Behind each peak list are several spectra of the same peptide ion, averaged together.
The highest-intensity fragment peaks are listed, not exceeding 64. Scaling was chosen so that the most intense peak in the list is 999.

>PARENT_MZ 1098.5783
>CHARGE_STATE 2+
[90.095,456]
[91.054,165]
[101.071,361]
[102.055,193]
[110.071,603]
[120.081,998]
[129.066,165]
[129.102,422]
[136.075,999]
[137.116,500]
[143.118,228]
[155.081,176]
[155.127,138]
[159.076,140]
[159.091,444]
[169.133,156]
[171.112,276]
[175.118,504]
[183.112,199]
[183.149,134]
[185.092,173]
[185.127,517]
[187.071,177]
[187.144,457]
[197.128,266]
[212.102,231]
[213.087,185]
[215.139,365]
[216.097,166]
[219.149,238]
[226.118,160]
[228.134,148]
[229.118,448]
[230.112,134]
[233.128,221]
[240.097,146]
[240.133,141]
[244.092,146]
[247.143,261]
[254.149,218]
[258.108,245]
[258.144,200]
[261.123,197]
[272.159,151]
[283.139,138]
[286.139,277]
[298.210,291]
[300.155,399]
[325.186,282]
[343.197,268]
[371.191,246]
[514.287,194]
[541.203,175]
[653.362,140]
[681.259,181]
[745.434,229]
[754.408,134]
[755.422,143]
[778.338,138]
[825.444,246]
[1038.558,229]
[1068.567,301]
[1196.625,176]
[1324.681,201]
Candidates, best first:
- TLAGLESSIQQGQQQLSELR(+10) 0.90
Calculated mass: 2195.1421 Da | Matched intensity: 27% | Bond coverage: 9 of 19 | Protein match: Murein hydrolase activator EnvC (envC, P37690) | Residues: 211-230
What each peak is:
  185.127 y1
  187.144 a2
  300.155 internal GLE
  215.139 b2
  101.071 Imm-Q
  1068.567 y9
  298.210 y2
  325.186 b4-H2O
  343.197 b4
  197.128 b2-H2O
  371.191 internal AGLE
  1324.681 y11
  514.287 y4
  102.055 Imm-E
  1196.625 y10
  755.422 y6

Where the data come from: The material is from Escherichia coli. Peptide fragmentation: HCD.